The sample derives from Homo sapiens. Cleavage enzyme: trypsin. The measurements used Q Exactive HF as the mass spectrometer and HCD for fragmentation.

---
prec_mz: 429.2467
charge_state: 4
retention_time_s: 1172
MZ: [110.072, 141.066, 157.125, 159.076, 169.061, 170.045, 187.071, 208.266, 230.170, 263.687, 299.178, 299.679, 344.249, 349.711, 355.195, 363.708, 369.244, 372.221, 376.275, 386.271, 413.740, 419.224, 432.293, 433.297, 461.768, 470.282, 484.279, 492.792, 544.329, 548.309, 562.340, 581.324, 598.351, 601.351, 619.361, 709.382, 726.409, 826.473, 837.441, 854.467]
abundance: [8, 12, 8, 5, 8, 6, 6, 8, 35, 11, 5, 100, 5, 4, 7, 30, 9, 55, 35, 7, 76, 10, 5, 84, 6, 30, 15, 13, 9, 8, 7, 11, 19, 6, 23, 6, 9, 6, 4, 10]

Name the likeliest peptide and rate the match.
(+229.16)-RPDQQLQGEGK(+229.16)
Confidence: near certain, 99%

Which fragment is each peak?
{"159.076": "int. GE-CO", "169.061": "int. GE-H2O", "187.071": "int. GE", "230.170": "whole tag", "299.679": "b3²⁺", "355.195": "b4-NH3²⁺", "363.708": "b4²⁺", "376.275": "y1", "386.271": "b1", "419.224": "b5-NH3²⁺", "433.297": "y2", "484.279": "b6²⁺", "544.329": "y3-H2O", "548.309": "b7²⁺", "562.340": "y3", "581.324": "b3-NH3", "598.351": "b3", "601.351": "y4-H2O", "619.361": "y4", "709.382": "b4-NH3", "726.409": "b4", "826.473": "a5", "837.441": "b5-NH3", "854.467": "b5"}

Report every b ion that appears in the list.
b1, b3, b4, b5, b6 and b7.